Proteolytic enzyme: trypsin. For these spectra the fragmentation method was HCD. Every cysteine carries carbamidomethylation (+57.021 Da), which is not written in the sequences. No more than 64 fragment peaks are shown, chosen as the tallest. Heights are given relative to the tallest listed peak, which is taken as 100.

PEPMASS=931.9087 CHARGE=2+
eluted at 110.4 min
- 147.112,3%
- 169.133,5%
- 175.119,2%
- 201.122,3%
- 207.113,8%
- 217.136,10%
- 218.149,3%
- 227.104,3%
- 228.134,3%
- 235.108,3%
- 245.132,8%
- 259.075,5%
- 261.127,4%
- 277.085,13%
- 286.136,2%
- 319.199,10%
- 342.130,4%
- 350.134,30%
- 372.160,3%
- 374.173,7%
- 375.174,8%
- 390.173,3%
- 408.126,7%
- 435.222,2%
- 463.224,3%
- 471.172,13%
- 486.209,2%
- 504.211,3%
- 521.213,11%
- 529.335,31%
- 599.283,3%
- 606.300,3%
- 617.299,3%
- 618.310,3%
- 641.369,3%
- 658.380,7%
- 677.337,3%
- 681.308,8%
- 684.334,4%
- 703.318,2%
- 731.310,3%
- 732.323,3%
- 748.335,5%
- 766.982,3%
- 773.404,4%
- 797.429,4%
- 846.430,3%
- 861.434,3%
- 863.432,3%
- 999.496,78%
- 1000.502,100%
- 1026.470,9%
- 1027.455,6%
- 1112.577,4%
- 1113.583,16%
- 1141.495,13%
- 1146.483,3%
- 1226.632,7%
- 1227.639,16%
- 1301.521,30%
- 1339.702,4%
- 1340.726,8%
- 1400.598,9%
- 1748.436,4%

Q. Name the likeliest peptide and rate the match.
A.
  AYDLVCN[+0.9840]GYEMGGGSIR [95%]

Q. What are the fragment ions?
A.
175.119 y1
207.113 a2
235.108 b2
350.134 b3
435.222 a4
463.224 b4
677.337 y7
748.335 y14-18^2+
1026.470 y10
1141.495 y11
1301.521 y12
1400.598 y13